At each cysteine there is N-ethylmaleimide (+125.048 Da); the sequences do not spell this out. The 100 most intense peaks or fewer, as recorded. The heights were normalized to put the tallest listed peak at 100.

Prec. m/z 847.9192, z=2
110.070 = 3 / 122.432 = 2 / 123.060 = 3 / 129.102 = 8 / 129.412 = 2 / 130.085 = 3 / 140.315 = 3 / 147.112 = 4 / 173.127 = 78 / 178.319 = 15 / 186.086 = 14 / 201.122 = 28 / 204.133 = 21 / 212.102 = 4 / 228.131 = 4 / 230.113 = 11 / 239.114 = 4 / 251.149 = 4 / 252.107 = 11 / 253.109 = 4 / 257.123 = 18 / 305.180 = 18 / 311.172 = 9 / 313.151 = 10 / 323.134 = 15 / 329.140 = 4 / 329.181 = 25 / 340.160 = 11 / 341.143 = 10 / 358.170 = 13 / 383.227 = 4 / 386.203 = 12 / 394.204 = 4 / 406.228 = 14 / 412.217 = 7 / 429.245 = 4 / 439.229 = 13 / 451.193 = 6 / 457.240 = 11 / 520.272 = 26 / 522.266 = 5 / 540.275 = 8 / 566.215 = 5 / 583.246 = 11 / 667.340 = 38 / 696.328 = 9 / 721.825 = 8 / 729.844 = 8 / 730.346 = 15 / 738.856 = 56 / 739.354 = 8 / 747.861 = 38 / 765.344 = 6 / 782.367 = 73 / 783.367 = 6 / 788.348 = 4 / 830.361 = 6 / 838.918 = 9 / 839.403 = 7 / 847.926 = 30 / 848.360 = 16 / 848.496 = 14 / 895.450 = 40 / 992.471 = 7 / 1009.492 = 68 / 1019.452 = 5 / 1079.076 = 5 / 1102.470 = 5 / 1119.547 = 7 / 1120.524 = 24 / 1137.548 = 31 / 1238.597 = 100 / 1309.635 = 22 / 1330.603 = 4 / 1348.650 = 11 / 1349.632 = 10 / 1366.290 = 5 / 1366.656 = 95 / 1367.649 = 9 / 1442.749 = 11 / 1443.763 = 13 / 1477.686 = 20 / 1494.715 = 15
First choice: TVQGATQNIDFNTTGK
P(correct): 0.99
Mods: none
Molecular formula: C71H115N21O27
Calculated mass: 1693.8271 Da
Precursor mass error: -1.9 ppm
Backbone bonds with an ion: 14 of 15
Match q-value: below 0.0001
Observed mass: 1693.824 Da
Order not shown by the fragments: T1-V2
Fragment assignments: 129.102: y(1)-H2O+; 130.085: y(1)-NH3+; 147.112: y(1)+; 173.127: a(2)+; 186.086: internal QG; 201.122: b(2)+; 204.133: y(2)+; 212.102: internal TQ-H2O; 230.113: internal TQ; 257.123: internal QGA; 305.180: y(3)+; 311.172: b(3)-H2O+; 329.181: b(3)+; 358.170: internal QGAT; 386.203: b(4)+; 406.228: y(4)+; 429.245: a(5)+; 439.229: b(5)-H2O+; 457.240: b(5)+; 520.272: y(5)+; 540.275: b(6)-H2O+; 667.340: y(6)+; 738.856: y(14)-H2O++; 739.354: y(14)-H2O++ isotope; 747.861: y(14)++; 765.344: y(7)-NH3+; 782.367: y(7)+; 783.367: y(7)+ isotope; 838.918: precursor-H2O++; 839.403: precursor-NH3++; 895.450: y(8)+; 992.471: y(9)-NH3+; 1009.492: y(9)+; 1119.547: y(10)-H2O+; 1120.524: y(10)-NH3+; 1137.548: y(10)+; 1238.597: y(11)+; 1309.635: y(12)+; 1348.650: y(13)-H2O+; 1349.632: y(13)-NH3+; 1366.656: y(13)+; 1367.649: y(13)+ isotope; 1477.686: y(14)-NH3+; 1494.715: y(14)+

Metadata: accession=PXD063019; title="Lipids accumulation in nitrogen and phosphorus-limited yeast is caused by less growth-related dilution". Species in the dataset: Yarrowia lipolytica and Rhodotorula toruloides. Conditions of this sample: strain: IFO0880; material: cells; method: label-free data-dependent acquisition, Orbitrap Fusion Lumos. Proteolysis was carried out with trypsin. Fragmented by HCD.